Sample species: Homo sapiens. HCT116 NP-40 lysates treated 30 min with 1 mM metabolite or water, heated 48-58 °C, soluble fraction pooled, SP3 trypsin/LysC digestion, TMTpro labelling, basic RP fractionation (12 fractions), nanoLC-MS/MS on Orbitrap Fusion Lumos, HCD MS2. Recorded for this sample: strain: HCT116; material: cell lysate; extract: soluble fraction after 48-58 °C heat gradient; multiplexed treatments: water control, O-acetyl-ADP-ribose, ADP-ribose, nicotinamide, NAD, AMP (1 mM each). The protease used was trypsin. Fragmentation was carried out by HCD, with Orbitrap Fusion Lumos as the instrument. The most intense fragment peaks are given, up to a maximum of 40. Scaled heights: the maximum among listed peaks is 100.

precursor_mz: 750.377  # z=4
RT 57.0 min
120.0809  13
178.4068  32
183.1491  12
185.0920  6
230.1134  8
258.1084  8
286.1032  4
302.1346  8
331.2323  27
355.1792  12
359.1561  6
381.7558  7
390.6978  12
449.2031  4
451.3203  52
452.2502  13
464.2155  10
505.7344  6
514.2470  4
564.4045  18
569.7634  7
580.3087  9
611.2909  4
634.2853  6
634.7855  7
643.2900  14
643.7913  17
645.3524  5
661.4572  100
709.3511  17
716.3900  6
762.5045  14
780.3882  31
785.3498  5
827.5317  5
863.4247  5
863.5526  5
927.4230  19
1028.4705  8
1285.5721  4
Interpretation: (+304.21)-M(+15.99)QEAM(+15.99)TQEVSDVFSDTTTPIK(+304.21)
Estimated confidence: almost certain
Competing matches: none in contention
Elemental formula: C115[13C]14H210N26[15N]4O46S2
Explained intensity: 70%
Cleavages seen: 12 of 20
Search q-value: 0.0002
Order not fixed by the main ion series: Q7-E8, V9-T16
Fragment annotation:
120.0809  13 F immonium
178.4068  32 unassigned
183.1491  12 unassigned
185.0920  6 unassigned
230.1134  8 TQ internal
258.1084  8 QE internal
286.1032  4 unassigned
302.1346  8 VSD internal
331.2323  27 y3++
355.1792  12 unassigned
359.1561  6 TQE internal
381.7558  7 y4++
390.6978  12 unassigned
449.2031  4 SDVF internal
451.3203  52 y1
452.2502  13 b1
464.2155  10 unassigned
505.7344  6 unassigned
514.2470  4 unassigned
564.4045  18 y2
569.7634  7 unassigned
580.3087  9 b2
611.2909  4 unassigned
634.2853  6 unassigned
634.7855  7 unassigned
643.2900  14 unassigned
643.7913  17 unassigned
645.3524  5 b3-CH4SO
661.4572  100 y3
709.3511  17 b3
716.3900  6 b4-CH4SO
762.5045  14 y4
780.3882  31 b4
785.3498  5 unassigned
827.5317  5 unassigned
863.4247  5 b5-CH4SO
863.5526  5 y5
927.4230  19 b5
1028.4705  8 b6
1285.5721  4 b8